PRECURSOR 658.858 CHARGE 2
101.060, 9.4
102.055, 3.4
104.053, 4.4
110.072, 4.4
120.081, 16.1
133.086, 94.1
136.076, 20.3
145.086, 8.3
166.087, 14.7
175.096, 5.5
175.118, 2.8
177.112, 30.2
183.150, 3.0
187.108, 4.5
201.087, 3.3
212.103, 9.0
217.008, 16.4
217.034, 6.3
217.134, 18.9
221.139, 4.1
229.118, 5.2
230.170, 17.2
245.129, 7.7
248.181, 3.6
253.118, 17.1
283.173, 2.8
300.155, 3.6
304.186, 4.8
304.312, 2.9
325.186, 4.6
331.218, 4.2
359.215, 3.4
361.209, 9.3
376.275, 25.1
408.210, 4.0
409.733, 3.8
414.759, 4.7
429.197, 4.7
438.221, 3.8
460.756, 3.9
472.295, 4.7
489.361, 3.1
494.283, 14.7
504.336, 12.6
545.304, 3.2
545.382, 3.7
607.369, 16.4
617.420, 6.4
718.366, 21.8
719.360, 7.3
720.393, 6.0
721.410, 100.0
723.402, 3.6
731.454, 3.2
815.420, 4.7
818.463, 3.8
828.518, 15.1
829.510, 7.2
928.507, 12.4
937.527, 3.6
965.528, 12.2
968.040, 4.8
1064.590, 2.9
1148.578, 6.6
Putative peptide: [TMT6plex]-TYINPFVSF, very high
Elemental formula: C62[13C]4H94N11[15N]O16
Monoisotopic mass: 1315.7015 Da
Observed mass: 1315.701 Da
Specificity: one end was not made by the enzyme
Residues the ladder does not order: none
Peaks accounted for: 166.087 -> y1+; 253.118 -> y2+; 331.218 -> b1+; 494.283 -> b2+; 607.369 -> b3+; 721.410 -> b4+; 818.463 -> b5+; 965.528 -> b6+; 1064.590 -> b7+; 325.186 -> internal INP; 120.081 -> imm(F); 136.076 -> imm(Y); 230.170 -> whole tag

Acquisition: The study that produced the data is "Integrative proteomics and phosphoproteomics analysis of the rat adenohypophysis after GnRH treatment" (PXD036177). Organism(s): Rattus norvegicus. Conditions of this sample: material: adenohypophysis; multiplexed conditions: negative control and GnRH (gonadorelin) treated. Proteolysis: trypsin. The fragmentation method was HCD, and the measurements were made on Q Exactive HF.